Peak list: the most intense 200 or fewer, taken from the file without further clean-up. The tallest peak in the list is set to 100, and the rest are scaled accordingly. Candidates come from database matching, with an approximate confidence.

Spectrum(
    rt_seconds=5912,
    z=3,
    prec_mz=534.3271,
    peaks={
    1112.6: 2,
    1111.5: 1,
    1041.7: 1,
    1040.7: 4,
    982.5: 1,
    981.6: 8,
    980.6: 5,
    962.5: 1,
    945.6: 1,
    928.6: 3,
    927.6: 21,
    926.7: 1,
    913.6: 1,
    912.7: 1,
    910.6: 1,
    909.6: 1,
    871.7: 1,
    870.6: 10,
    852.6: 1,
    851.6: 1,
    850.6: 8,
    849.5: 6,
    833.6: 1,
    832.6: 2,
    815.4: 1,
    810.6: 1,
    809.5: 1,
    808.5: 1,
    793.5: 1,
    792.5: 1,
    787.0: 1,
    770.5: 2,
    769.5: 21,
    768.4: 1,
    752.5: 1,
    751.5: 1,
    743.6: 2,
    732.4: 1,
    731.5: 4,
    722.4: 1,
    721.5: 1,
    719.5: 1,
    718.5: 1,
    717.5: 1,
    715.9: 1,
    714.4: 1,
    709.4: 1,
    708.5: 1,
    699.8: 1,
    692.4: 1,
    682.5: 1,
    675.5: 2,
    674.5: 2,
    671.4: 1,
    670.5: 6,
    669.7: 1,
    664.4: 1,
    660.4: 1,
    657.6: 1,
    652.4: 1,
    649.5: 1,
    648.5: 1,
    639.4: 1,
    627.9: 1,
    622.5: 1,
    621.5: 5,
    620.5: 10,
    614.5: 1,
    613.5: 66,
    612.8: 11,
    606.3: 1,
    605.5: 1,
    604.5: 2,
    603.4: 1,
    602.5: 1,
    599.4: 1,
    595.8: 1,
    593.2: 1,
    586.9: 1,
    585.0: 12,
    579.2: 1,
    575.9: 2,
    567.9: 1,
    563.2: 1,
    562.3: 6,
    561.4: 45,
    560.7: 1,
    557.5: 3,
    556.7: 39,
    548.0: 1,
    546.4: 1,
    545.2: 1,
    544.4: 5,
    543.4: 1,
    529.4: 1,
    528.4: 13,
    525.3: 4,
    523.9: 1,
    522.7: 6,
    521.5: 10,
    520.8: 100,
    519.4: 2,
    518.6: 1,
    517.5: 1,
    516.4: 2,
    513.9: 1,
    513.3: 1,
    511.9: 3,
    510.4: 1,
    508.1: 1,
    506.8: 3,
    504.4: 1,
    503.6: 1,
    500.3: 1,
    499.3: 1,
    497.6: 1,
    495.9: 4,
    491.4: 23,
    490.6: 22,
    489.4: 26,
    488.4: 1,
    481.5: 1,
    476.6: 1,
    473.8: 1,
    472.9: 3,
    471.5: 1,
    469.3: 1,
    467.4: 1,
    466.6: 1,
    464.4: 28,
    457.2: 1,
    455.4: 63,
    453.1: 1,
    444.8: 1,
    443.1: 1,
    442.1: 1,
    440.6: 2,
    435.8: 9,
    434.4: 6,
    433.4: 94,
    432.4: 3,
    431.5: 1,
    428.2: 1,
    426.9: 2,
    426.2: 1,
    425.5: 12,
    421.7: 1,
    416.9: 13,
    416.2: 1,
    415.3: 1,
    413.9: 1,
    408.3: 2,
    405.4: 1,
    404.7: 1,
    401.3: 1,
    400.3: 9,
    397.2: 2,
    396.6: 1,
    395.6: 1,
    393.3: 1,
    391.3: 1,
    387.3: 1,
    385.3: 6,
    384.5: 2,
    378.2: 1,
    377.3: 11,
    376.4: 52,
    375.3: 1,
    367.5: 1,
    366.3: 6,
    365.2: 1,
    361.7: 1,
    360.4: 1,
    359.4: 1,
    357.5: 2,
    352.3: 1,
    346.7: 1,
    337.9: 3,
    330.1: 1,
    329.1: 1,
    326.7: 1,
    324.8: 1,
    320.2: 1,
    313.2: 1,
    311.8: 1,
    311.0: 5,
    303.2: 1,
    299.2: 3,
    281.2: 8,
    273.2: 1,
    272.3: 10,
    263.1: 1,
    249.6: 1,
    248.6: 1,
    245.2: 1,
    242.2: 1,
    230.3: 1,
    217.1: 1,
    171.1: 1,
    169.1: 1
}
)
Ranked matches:
1) (+229.16)-EPTLVTGLQGK(+229.16) [very strong, 99%]
Explained intensity: 64%
Bond coverage: 7 of 10
Protein match: Probable E3 ubiquitin-protein ligase HERC1 (HERC1, Q15751)
Location: 4333-4343
Taxon: Homo sapiens
Precursor neutral mass: 1599.959 Da
Peak identities: {"520.8": "b8^2+", "433.4": "y2", "613.5": "b10^2+", "455.4": "b7-H2O^2+", "376.4": "y1", "561.4": "y3", "464.4": "b7^2+", "927.6": "b7", "769.5": "b5", "528.4": "prec-H2O^3+", "416.9": "y6^2+", "585.0": "b9^2+", "377.3": "y1 M+1", "870.6": "b6", "435.8": "b6^2+", "281.2": "y3^2+", "434.4": "y2 M+1", "366.3": "y5^2+", "385.3": "b5^2+", "670.5": "b4", "562.3": "y3 M+1", "544.4": "y3-NH3", "1040.7": "b8", "731.5": "y5", "337.9": "y4^2+", "928.6": "b7 M+1", "511.9": "b8-H2O^2+", "604.5": "b10-H2O^2+", "770.5": "b5 M+1", "575.9": "b9-H2O^2+", "1041.7": "b8 M+1", "545.2": "y3-NH3 M+1", "871.7": "b6 M+1", "671.4": "b4 M+1", "732.4": "y5 M+1"}

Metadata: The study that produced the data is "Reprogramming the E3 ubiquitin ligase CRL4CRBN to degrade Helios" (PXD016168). Organism(s): Homo sapiens. Digested with trypsin. Mass spectrometer Orbitrap Fusion Lumos, fragmentation CID. Fragments were measured at unit resolution, so match them within 0.5 m/z.